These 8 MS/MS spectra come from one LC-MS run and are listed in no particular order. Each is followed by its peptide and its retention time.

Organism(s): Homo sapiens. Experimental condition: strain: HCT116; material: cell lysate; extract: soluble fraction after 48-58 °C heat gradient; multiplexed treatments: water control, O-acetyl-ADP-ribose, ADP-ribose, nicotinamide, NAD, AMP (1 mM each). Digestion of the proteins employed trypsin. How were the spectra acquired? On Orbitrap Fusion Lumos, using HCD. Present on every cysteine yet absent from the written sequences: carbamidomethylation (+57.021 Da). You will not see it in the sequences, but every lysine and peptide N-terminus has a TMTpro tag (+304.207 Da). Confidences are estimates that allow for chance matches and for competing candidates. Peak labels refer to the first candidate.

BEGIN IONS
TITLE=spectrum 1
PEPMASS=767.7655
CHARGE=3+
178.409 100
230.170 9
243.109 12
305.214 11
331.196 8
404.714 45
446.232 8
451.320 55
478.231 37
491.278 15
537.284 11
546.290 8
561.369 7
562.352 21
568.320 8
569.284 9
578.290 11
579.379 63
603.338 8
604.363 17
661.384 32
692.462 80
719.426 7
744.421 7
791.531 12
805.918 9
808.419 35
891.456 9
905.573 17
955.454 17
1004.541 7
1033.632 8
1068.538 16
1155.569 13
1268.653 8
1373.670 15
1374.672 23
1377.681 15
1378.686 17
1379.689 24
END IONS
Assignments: 451.320: y1+ | 579.379: y2+ | 692.462: y3+ | 791.531: y4+ | 905.573: y5+ | 1033.632: y6+ | 491.278: b2+ | 604.363: b3+ | 661.384: b4+ | 808.419: b5+ | 955.454: b6+ | 1068.538: b7+ | 1155.569: b8+ | 1268.653: b9+ | 561.369: y2-H2O+ | 562.352: y2-NH3+ | 744.421: b5-CH4SO+ | 891.456: b6-CH4SO+ | 1004.541: b7-CH4SO+ | 1379.689: b10-NH3+ | 243.109: int QN | 305.214: whole tag
Match: GELGM[Oxidation]M[Oxidation]LSLQNVIQK
Estimated probability: 0.99
Recorded at 73.0 min

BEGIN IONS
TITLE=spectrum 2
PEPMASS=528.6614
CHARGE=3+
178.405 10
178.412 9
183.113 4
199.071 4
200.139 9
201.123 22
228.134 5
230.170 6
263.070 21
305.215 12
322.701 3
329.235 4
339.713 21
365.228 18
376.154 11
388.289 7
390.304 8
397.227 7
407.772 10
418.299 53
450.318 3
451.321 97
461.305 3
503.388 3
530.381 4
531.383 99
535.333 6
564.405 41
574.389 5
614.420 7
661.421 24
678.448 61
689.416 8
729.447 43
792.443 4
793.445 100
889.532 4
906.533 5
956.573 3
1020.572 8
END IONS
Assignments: 451.321: y1+ | 564.405: y2+ | 678.448: y3+ | 418.299: b1+ | 531.383: b2+ | 793.445: b4+ | 906.533: b5+ | 1020.572: b6+ | 661.421: y3-NH3+ | 889.532: y5-NH3+ | 614.420: b3-CH4SO+ | 729.447: b4-CH4SO+ | 956.573: b6-CH4SO+ | 390.304: a1+ | 503.388: a2+ | 200.139: int IN-CO | 228.134: int IN | 263.070: int M[Oxidation]D | 376.154: int LM[Oxidation]D | 305.215: whole tag
Match: LLM[Oxidation]DINLK
Estimated probability: 0.99
Recorded at 74.5 min

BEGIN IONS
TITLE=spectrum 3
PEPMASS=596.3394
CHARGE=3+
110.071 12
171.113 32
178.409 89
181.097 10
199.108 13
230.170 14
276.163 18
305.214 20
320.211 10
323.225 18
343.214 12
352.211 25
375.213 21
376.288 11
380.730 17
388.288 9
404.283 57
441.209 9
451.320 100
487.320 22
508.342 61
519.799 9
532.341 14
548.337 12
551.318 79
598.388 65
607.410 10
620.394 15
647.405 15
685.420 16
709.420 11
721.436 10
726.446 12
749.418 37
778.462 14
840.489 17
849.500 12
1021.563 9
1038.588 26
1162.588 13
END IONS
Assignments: 451.320: y1+ | 598.388: y2+ | 726.446: y3+ | 840.489: y4+ | 1038.588: y6+ | 519.799: y6++ | 404.283: b1+ | 551.318: b2+ | 749.418: b4+ | 709.420: y3-NH3+ | 1021.563: y6-NH3+ | 487.320: b2-CH4SO+ | 685.420: b4-CH4SO+ | 376.288: a1+ | 171.113: int PT-CO | 181.097: int PT-H2O | 199.108: int PT | 441.209: int PTNQ | 305.214: whole tag
Match: VM[Oxidation]PTPTNQFK
Estimated probability: 0.99
Recorded at 24.6 min

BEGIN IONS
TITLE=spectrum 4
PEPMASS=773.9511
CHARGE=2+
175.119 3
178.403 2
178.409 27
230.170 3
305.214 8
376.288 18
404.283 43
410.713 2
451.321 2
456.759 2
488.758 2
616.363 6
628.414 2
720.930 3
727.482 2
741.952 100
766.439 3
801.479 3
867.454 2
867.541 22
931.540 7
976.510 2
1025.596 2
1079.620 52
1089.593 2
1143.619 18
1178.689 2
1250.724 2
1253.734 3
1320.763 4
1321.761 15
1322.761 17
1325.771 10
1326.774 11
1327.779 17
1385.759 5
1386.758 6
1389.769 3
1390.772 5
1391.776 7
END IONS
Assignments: 175.119: y1+ | 628.414: y6+ | 727.482: y7+ | 931.540: y9+ | 1143.619: y11+ | 404.283: b1+ | 616.363: b3+ | 976.510: b7+ | 1089.593: b8+ | 867.541: y9-CH4SO+ | 1079.620: y11-CH4SO+ | 1025.596: b8-CH4SO+ | 376.288: a1+ | 741.952: parent-CH4SO++ | 305.214: whole tag
Match: VPDGM[Oxidation]VGLIIGR
Estimated probability: 0.99
Recorded at 56.6 min

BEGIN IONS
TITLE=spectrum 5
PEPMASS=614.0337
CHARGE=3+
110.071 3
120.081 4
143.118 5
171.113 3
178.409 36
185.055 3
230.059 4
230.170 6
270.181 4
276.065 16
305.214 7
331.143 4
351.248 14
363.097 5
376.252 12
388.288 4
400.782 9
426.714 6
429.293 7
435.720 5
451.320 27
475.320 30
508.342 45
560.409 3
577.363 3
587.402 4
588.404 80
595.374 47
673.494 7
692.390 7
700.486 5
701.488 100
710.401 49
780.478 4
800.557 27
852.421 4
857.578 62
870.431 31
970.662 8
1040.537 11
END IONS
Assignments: 451.320: y1+ | 508.342: y2+ | 595.374: y3+ | 710.401: y4+ | 870.431: y5+ | 435.720: y5++ | 1040.537: y7+ | 376.252: b1+ | 475.320: b2+ | 588.404: b3+ | 701.488: b4+ | 800.557: b5+ | 857.578: b6+ | 970.662: b7+ | 577.363: y3-H2O+ | 692.390: y4-H2O+ | 852.421: y5-H2O+ | 426.714: y5-H2O++ | 560.409: a3+ | 673.494: a4+ | 143.118: int GL-CO | 171.113: int GL | 270.181: int LVG | 276.065: int CD | 331.143: int GLC | 363.097: int CDS | 305.214: whole tag
Match: AVLLVGLCDSGK
Estimated probability: 0.99
Recorded at 75.0 min

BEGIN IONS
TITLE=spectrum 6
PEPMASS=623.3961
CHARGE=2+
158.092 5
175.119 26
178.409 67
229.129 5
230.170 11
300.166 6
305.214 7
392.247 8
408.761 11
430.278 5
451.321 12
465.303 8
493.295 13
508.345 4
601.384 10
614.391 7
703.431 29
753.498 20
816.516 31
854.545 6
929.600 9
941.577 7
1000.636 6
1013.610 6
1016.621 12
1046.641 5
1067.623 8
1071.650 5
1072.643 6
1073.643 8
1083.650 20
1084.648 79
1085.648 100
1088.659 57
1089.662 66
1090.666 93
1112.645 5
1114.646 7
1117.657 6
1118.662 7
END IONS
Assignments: 175.119: y1+ | 430.278: y4+ | 753.498: y7+ | 854.545: y8+ | 392.247: b1+ | 493.295: b2+ | 703.431: b4+ | 816.516: b5+ | 929.600: b6+ | 1000.636: b7+ | 158.092: y1-NH3+ | 229.129: y2-NH3+ | 300.166: y3-NH3+ | 465.303: a2+ | 614.391: parent-H2O++ | 305.214: whole tag
Match: STPLIIAAR
Estimated probability: 0.99
Recorded at 37.7 min

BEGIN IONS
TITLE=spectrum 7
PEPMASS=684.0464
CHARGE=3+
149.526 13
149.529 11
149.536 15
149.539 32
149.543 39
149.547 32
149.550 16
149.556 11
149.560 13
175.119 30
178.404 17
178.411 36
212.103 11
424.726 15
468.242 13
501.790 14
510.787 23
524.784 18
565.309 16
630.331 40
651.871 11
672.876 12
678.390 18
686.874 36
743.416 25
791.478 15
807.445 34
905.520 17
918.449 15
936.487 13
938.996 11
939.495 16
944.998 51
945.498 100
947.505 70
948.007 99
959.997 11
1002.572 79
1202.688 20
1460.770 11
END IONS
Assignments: 175.119: y1+ | 565.309: y4+ | 678.390: y5+ | 791.478: y6+ | 905.520: y7+ | 1002.572: y8+ | 501.790: y8++ | 1202.688: y10+ | 1460.770: y12+ | 424.726: b4++ | 468.242: b5++ | 524.784: b6++ | 630.331: b8++ | 686.874: b9++ | 743.416: b10++ | 807.445: b11++ | 918.449: b5-NH3+
Match: EREESLPNLLQYVR
Estimated probability: 0.99
Recorded at 65.7 min

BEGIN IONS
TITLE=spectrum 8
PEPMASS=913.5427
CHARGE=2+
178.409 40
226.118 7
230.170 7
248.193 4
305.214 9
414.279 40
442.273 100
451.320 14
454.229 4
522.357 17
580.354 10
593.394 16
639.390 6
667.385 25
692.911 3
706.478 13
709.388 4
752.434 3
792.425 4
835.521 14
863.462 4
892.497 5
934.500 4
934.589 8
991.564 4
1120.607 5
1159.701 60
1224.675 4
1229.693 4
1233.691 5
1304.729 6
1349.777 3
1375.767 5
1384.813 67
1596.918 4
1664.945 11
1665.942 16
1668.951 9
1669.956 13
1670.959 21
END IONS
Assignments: 451.320: y1+ | 522.357: y2+ | 593.394: y3+ | 706.478: y4+ | 835.521: y5+ | 934.589: y6+ | 1159.701: y9+ | 580.354: y9++ | 1384.813: y11+ | 692.911: y11++ | 442.273: b1+ | 667.385: b3+ | 892.497: b6+ | 991.564: b7+ | 1120.607: b8+ | 1233.691: b9+ | 1304.729: b10+ | 1375.767: b11+ | 414.279: a1+ | 639.390: a3+ | 226.118: int PQ | 454.229: int PGAVE | 305.214: whole tag
Match: HPQPGAVELAAK
Estimated probability: 0.99
Recorded at 16.6 min